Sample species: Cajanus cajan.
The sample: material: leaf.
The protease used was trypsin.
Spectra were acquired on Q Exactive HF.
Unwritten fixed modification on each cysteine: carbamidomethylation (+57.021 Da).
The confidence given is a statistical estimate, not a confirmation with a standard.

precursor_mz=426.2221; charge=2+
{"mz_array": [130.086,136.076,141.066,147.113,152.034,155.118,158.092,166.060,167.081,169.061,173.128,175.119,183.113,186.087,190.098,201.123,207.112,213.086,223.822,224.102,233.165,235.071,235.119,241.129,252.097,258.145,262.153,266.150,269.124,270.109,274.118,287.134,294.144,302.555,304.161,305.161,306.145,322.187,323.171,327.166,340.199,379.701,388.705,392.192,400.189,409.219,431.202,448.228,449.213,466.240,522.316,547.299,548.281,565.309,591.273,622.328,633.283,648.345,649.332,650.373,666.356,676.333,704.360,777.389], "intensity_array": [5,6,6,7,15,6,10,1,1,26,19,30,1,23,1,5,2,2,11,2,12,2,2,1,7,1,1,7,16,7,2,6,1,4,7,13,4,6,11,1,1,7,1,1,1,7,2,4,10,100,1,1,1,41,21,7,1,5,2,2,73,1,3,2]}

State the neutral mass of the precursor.
850.430 Da, calculated as (m/z − 1.00728) × 2.

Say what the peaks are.
175.119 -> y1+ +R; 322.187 -> y2+ +F; 409.219 -> y3+ +S; 466.240 -> y4+ +G; 565.309 -> y5+ +V; 666.356 -> y6+ +T; 186.087 -> b2+ +GQ; 287.134 -> b3+ +T; 305.161 -> y2-NH3+; 392.192 -> y3-NH3+; 448.228 -> y4-H2O+; 449.213 -> y4-NH3+; 547.299 -> y5-H2O+; 548.281 -> y5-NH3+; 648.345 -> y6-H2O+; 649.332 -> y6-NH3+; 777.389 -> y7-NH3+; 388.705 -> y7-H2O++; 169.061 -> b2-NH3+; 269.124 -> b3-H2O+; 270.109 -> b3-NH3+; 158.092 -> a2+; 173.128 -> internal-TV-CO; 183.113 -> internal-TV-H2O; 201.123 -> internal-TV; 258.145 -> internal-TVG

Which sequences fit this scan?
{"GQTVGSFR": "99%"}